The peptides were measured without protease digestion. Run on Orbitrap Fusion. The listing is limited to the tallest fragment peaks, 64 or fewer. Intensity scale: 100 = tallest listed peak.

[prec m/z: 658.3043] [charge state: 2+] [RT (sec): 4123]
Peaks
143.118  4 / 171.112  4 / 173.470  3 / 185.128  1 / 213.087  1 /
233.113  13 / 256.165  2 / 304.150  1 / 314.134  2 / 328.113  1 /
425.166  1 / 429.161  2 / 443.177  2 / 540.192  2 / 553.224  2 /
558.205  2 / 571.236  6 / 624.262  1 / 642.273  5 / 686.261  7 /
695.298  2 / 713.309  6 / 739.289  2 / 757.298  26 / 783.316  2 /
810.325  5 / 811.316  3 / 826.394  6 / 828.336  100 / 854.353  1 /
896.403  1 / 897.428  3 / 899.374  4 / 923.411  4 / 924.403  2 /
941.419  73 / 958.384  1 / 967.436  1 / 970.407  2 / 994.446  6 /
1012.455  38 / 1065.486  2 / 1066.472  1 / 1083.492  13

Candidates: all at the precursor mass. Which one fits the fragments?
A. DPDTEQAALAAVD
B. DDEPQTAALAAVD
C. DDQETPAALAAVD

DPDTEQAALAAVD, listed as A.

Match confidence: 0.99
Peak annotations:
* 233.113 = y2
* 304.150 = y3
* 213.087 = b2
* 328.113 = b3
* 429.161 = b4
* 558.205 = b5
* 686.261 = b6
* 757.298 = b7
* 828.336 = b8
* 941.419 = b9
* 1012.455 = b10
* 1083.492 = b11
* 540.192 = b5-H2O
* 739.289 = b7-H2O
* 810.325 = b8-H2O
* 811.316 = b8-NH3
* 923.411 = b9-H2O
* 994.446 = b10-H2O
* 1065.486 = b11-H2O
* 1066.472 = b11-NH3
* 143.118 = internal-AV-CO
* 171.112 = internal-AV
* 185.128 = internal-AL
* 256.165 = internal-AAL
* 314.134 = internal-PDT
* 443.177 = internal-PDTE
* 571.236 = internal-PDTEQ
* 642.273 = internal-PDTEQA